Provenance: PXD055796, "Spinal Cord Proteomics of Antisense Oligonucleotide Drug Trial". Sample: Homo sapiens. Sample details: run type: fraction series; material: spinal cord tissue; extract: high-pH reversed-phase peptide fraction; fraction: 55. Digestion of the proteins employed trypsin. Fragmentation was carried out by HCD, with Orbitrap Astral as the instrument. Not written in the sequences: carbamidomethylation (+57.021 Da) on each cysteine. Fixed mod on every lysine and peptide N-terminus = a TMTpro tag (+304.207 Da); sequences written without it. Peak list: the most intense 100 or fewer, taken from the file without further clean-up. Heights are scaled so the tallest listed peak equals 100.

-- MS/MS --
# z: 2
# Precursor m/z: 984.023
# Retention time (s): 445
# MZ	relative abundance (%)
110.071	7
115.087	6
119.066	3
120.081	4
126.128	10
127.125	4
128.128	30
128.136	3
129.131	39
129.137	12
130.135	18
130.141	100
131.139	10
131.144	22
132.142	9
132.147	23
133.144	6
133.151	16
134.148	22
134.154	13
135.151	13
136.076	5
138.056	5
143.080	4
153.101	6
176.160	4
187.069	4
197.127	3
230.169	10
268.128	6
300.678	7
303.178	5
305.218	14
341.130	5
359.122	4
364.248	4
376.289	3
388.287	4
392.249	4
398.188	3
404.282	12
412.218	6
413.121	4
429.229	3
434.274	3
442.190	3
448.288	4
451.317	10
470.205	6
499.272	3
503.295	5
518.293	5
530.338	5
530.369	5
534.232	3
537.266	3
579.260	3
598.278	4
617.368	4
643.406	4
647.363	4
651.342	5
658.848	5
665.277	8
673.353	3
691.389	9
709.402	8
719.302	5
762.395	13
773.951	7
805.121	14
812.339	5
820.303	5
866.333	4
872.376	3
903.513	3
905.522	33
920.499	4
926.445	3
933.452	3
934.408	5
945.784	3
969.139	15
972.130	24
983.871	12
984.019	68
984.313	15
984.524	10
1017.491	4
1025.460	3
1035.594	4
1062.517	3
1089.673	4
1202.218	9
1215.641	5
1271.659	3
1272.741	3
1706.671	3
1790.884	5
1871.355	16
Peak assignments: 451.317: y(1); 709.402: y(3); 905.522: y(5); 404.282: b(1); 647.363: b(4); 762.395: b(5); 1062.517: b(7); 691.389: y(3)-H2O; 376.289: a(1); 984.019: precursor++; 126.128: reporter ion; 127.125: reporter ion; 128.128: reporter ion; 128.136: reporter ion; 129.131: reporter ion; 129.137: reporter ion; 130.135: reporter ion; 130.141: reporter ion; 131.139: reporter ion; 131.144: reporter ion; 132.142: reporter ion; 132.147: reporter ion; 133.144: reporter ion; 133.151: reporter ion; 134.148: reporter ion; 134.154: reporter ion; 135.151: reporter ion; 984.524: precursor++ M+1
Best candidate: VGGEDWNPVEEK [near certain]
Elemental formula: C75[13C]14H137N17[15N]4O28 | Calculated mass: 1966.0293 Da | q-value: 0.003 | Protein match: Secretogranin-2 (SCG2, P13521) | Location: 245-256 | Measured neutral mass: 1966.031 Da | Peptide ends: one end was not made by the enzyme